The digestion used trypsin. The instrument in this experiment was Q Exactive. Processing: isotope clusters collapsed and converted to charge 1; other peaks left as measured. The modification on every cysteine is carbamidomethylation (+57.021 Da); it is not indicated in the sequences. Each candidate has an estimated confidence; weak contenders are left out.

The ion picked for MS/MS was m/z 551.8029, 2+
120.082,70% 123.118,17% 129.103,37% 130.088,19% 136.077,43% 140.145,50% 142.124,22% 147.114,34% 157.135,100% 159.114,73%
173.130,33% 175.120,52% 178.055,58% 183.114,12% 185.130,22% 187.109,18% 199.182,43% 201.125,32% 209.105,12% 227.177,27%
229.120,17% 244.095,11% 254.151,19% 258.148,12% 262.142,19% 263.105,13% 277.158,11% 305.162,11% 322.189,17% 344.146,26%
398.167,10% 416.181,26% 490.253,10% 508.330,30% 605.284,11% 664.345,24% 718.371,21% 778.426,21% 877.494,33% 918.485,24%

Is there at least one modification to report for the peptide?
No, there is none to report.

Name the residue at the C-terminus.
It is lysine (K).

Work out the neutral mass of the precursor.
It comes to 1101.591 Da, via (m/z − 1.00728) × 2.

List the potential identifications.
AISLLDDLDK - 0.99

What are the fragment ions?
- 129.10: y1-H2O
- 130.09: y1-NH3
- 147.11: y1
- 157.14: a2
- 185.13: b2
- 254.15: b3-H2O
- 262.14: y2
- 344.15: internal LDD
- 490.25: y4
- 605.28: y5
- 718.37: y6
- 918.49: y8

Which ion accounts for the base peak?
Peak at m/z 157.135, assigned a2: the first 2 residues (AI), charge 1+, minus CO.

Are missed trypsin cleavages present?
No.

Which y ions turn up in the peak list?
y1, y2, y4, y5, y6 and y8.